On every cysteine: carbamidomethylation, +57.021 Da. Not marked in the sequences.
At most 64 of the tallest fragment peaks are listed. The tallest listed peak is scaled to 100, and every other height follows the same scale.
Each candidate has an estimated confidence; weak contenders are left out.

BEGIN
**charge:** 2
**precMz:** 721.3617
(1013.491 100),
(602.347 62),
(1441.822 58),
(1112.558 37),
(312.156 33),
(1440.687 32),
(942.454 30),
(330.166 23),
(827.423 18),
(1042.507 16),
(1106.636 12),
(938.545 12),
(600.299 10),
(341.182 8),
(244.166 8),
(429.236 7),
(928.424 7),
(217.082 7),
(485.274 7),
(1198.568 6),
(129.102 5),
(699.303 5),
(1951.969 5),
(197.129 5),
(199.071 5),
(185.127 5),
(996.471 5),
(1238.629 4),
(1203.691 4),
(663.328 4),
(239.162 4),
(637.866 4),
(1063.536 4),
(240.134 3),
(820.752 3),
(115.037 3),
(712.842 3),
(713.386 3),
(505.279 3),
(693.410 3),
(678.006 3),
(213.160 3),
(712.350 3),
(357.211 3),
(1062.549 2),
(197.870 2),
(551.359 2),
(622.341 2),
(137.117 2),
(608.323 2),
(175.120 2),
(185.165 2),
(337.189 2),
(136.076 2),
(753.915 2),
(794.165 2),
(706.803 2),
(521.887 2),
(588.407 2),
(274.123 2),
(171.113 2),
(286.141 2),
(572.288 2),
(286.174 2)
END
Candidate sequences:
1. DTLVADNLDQATR(+10.01), 99%
Formula: C52[13C]6H98N14[15N]4O24 | Intensity explained: 49% | Backbone bonds with an ion: 11 of 12 | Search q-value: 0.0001 | Species: Homo sapiens
Assigned peaks: y1 at 185.127, y2 at 286.174, y3 at 357.211, y4 at 485.274, y5 at 600.299, y6 at 713.386, y7 at 827.423, y8 at 942.454, y9 at 1013.491, y10 at 1112.558, b2 at 217.082, b3 at 330.166, b4 at 429.236, y9-NH3 at 996.471, b2-H2O at 199.071, b3-H2O at 312.156, precursor-H2O++ at 712.350, precursor-NH3++ at 712.842, internal-VA at 171.113, internal-LV-CO at 185.165, internal-LV at 213.160, internal-VAD at 286.141

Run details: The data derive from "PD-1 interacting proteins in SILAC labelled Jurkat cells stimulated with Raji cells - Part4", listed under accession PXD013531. Sample from Homo sapiens. Digest: trypsin. The data come from Orbitrap Fusion Lumos. Where isotope peaks gave a fragment's charge, it was converted to its singly charged m/z.